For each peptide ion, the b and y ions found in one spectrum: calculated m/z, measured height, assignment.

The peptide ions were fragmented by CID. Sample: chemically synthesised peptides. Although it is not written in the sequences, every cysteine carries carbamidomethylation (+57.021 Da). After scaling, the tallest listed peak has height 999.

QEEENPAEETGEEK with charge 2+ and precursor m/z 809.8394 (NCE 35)
258.108/39 b2
276.155/39 y2
387.151/36 b3
405.198/16 y3
411.180/1 y7²⁺
462.219/122 y4
495.225/22 y9²⁺
516.194/32 b4
552.246/23 y10²⁺
563.267/219 y5
616.768/10 y11²⁺
630.237/80 b5
681.289/29 y12²⁺
692.310/301 y6
727.289/9 b6
798.326/23 b7
821.352/184 y7
892.389/68 y8
927.369/45 b8
989.442/999 y9
1056.412/37 b9
1103.485/255 y10
1157.459/26 b10
1214.481/15 b11
1232.528/67 y11
1343.523/31 b12
1361.570/101 y12
1472.566/26 b13
1490.613/4 y13

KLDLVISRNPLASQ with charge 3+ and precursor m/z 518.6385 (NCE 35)
147.076/9 y1
179.110/1 b3²⁺
234.108/150 y2
242.186/4 b2
285.186/1 b5²⁺
305.146/80 y3
357.213/7 b3
385.245/4 b7²⁺
393.217/4 y7²⁺
418.230/5 y4
436.733/6 y8²⁺
463.295/26 b8²⁺
470.297/46 b4
493.275/12 y9²⁺
520.317/4 b9²⁺
542.809/2 y10²⁺
568.843/15 b10²⁺
569.366/33 b5
599.351/2 y11²⁺
625.385/357 b11²⁺
629.325/9 y6
656.865/2 y12²⁺
660.904/999 b12²⁺
682.450/9 b6
704.420/557 b13²⁺
713.407/6 y13²⁺
769.482/2 b7
785.426/3 y7
872.458/9 y8
925.583/1 b8
985.543/1 y9
1039.626/1 b9

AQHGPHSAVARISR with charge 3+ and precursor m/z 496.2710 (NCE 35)
169.085/3 b3²⁺
175.119/12 y1
200.103/22 b2
246.122/1 b5²⁺
262.151/1 y2
266.172/3 y4²⁺
314.651/2 b6²⁺
337.162/54 b3
351.224/13 y6²⁺
358.167/2 b7²⁺
375.235/12 y3
386.743/8 y7²⁺
393.686/2 b8²⁺
394.183/21 b4
430.259/999 y8²⁺
443.220/6 b9²⁺
478.738/72 b10²⁺
491.236/2 b5
531.336/2 y4
547.315/161 y10²⁺
556.789/12 b11²⁺
575.826/316 y11²⁺
602.373/6 y5
613.331/2 b12²⁺
628.295/8 b6
644.355/559 y12²⁺
656.847/13 b13²⁺
701.442/1 y6
715.327/2 b7
859.511/2 y8
885.433/1 b9

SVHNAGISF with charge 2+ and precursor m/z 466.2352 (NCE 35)
166.086/363 y1
187.108/20 b2
253.118/773 y2
324.167/18 b3
340.180/10 b7²⁺
366.202/36 y3
373.185/14 y7²⁺
383.696/221 b8²⁺
423.224/21 y4
438.210/55 b4
494.261/8 y5
509.247/31 b5
566.268/55 b6
608.304/16 y6
679.352/999 b7
745.363/13 y7
766.384/440 b8

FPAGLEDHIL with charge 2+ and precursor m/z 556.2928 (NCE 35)
245.128/220 b2
245.186/220 y2
316.166/77 b3
370.203/6 y6²⁺
373.187/22 b4
382.245/26 y3
434.203/999 b8²⁺
434.232/999 y8²⁺
482.759/710 y9²⁺
486.271/83 b5
490.745/826 b9²⁺
497.272/103 y4
615.314/51 b6
626.314/109 y5
730.341/41 b7
739.398/58 y6
796.420/203 y7
867.400/962 b8
867.457/962 y8
964.510/40 y9
980.484/39 b9

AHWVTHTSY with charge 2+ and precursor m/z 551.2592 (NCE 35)
182.081/53 y1
209.103/698 b2
254.114/1 y4²⁺
269.113/96 y2
298.153/1 b5²⁺
354.172/2 y6²⁺
366.682/70 b6²⁺
370.161/76 y3
395.183/437 b3
417.206/325 b7²⁺
447.211/27 y7²⁺
460.722/473 b8²⁺
494.251/130 b4
507.220/149 y4
515.741/216 y8²⁺
595.299/45 b5
608.267/158 y5
707.336/272 y6
732.358/129 b6
833.405/123 b7
893.415/999 y7
920.437/36 b8
1030.474/1 y8

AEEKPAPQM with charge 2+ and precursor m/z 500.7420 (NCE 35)
150.058/87 y1
201.087/344 b2
278.117/35 y2
278.142/35 b5²⁺
330.130/137 b3
336.181/16 y6²⁺
362.187/52 b7²⁺
375.170/559 y3
400.702/17 y7²⁺
426.217/999 b8²⁺
446.207/15 y4
458.225/147 b4
465.223/60 y8²⁺
543.260/295 y5
555.277/12 b5
626.314/657 b6
671.354/166 y6
723.367/104 b7
800.397/620 y7
851.426/528 b8
929.440/3 y8

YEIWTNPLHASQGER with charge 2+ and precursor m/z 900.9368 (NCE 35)
293.113/95 b2
304.162/1 y2
361.183/54 y3
392.688/12 y7²⁺
406.197/82 b3
449.230/7 y8²⁺
489.242/57 y4
497.757/44 y9²⁺
554.778/62 y10²⁺
576.274/245 y5
577.785/8 b9²⁺
592.277/67 b4
605.302/72 y11²⁺
613.304/2 b10²⁺
647.311/399 y6
693.324/56 b5
698.342/453 y12²⁺
720.849/10 b12²⁺
749.360/25 b13²⁺
754.884/317 y13²⁺
784.370/406 y7
807.367/64 b6
813.881/12 b14²⁺
819.405/71 y14²⁺
897.454/15 y8
904.420/6 b7
994.506/999 y9
1017.504/38 b8
1108.549/452 y10
1154.563/165 b9
1209.597/385 y11
1225.600/151 b10
1312.632/35 b11
1395.676/121 y12
1440.691/42 b12
1497.712/6 b13
1508.760/20 y13
1626.755/50 b14
1637.803/5 y14